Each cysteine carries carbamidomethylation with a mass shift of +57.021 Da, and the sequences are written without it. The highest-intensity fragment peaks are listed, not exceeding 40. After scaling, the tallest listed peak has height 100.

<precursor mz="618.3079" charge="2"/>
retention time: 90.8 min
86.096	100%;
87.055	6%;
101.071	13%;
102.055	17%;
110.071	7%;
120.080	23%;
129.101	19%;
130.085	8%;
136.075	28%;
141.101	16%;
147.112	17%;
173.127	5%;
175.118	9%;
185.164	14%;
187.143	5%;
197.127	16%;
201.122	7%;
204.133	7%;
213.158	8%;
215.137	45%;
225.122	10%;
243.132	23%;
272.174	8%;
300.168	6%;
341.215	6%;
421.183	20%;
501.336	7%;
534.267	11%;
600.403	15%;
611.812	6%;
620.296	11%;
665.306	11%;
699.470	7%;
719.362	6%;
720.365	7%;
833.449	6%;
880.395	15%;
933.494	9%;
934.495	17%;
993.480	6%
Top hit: ELLSQMIGCGK - 0.99
Cleavages seen: 7 of 10
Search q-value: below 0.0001
Protein: Si:dkey-85k7.12 (A0A671UPQ6)
Protein's organism: Sparus aurata
Precursor neutral mass: 1234.601 Da
Identified fragments:
86.096 L/I immonium
101.071 Q immonium
102.055 a_1
129.101 y_1-H2O
130.085 y_1-NH3
147.112 y_1
173.127 internal LS-CO
201.122 internal LS
204.133 y_2
215.137 a_2
225.122 b_2-H2O
243.132 b_2
421.183 y_4
534.267 y_5
665.306 y_6
880.395 y_8
993.480 y_9

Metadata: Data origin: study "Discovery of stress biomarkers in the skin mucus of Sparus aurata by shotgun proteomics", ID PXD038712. The analysed material came from Sparus aurata. Recorded for this sample: material: skin mucus; treatment: repeated net-handling. Protease used: trypsin. Acquisition instrument: Q Exactive.